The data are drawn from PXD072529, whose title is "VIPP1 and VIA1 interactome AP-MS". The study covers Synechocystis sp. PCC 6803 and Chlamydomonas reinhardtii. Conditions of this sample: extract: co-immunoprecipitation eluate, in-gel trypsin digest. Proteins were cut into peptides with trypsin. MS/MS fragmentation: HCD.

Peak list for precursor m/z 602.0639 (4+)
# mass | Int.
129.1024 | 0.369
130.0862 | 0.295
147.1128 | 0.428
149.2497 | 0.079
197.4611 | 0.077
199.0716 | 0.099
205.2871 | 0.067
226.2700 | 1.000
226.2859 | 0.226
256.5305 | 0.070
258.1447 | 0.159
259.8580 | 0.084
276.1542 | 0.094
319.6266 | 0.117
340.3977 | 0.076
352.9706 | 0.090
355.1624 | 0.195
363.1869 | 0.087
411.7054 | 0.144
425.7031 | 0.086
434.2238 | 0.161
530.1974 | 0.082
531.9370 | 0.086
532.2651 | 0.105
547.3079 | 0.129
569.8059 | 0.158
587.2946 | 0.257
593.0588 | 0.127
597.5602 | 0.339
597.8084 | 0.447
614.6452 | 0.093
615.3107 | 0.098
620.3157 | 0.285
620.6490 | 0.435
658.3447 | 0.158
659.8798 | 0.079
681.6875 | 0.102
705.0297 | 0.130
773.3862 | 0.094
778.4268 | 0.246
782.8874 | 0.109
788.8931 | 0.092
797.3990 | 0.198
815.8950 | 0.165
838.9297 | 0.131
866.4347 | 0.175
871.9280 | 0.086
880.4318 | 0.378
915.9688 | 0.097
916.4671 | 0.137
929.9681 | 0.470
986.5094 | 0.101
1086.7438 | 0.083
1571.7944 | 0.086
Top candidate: ESLGVNVLPASSRPAGSVVIASEK, carrying a calcium ion in place of two protons (+37.947 Da) at an undetermined site
Estimated confidence: 0.40
Other contenders: nothing close
Measured neutral mass: 2404.226 Da
Assignments: 929.97 = b19^2, 597.81 = parent-NH3^4, 147.11 = y1, 880.43 = b18^2, 129.10 = y1-H2O, 597.56 = parent-H2O^4, 130.09 = y1-NH3, 778.43 = y16^2, 434.22 = y4, 258.14 = y2-H2O, 547.31 = y5, 986.51 = b20^2, 276.15 = y2, 363.19 = y3, 871.93 = b18-NH3^2